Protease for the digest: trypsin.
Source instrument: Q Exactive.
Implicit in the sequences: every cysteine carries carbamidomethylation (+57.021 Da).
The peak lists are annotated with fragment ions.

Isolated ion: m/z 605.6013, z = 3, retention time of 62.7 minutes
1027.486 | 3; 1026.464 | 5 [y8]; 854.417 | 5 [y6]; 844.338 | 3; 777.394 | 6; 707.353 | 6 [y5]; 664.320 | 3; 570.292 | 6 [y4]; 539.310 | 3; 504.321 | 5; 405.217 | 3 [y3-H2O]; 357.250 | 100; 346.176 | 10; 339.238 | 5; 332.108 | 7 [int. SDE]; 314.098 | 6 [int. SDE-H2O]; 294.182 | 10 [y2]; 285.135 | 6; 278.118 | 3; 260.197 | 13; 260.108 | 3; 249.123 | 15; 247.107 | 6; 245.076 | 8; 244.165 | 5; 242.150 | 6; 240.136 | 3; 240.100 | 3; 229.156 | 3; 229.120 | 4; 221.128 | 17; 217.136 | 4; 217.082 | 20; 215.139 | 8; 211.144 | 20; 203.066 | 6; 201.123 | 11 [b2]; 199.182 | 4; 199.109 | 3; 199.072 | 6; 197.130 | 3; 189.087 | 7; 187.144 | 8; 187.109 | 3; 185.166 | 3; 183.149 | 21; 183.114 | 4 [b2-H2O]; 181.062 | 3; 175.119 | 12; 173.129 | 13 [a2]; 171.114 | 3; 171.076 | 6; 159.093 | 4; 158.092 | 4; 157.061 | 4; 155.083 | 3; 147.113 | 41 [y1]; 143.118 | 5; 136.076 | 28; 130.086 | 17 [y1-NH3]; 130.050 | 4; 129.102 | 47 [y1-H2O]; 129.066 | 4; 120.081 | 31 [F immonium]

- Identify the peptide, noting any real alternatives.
  LSDESEQGDFHFEFK
Assignment confidence: almost certain, 99%

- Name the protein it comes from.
  DNA-directed RNA polymerase subunit alpha (rpoA, Q73PK8), residues 105 to 119.